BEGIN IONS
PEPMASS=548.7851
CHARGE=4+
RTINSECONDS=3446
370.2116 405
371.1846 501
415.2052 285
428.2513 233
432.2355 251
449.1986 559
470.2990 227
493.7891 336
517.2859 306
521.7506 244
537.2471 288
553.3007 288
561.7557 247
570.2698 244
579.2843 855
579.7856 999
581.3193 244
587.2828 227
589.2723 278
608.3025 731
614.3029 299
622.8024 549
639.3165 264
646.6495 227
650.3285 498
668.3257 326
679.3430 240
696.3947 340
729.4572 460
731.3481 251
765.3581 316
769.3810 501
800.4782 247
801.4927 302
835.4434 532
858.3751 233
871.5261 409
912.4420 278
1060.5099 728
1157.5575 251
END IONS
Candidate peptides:
#1 GVVPHTMILSPPGHTAFSDTK | 0.90
Modified residues: none
Calculated monoisotopic mass: 2191.1096 Da
Precursor mass error: +0.8 ppm
Bond coverage: 6 of 20
Species: Flavobacterium johnsoniae
Identified fragments: y6 at 668.3257, y7 at 769.3810, y10 at 1060.5099, y11 at 1157.5575, y11^2 at 579.2843, y12^2 at 622.8024, y13^2 at 679.3430, b8 at 835.4434, y10-H2O^2 at 521.7506, y11^2 13C at 579.7856

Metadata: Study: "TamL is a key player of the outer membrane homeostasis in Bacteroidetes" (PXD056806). Source organism: Flavobacterium johnsoniae. Sample details: medium: CYE medium. The proteins underwent trypsin digestion. Measured on timsTOF Pro.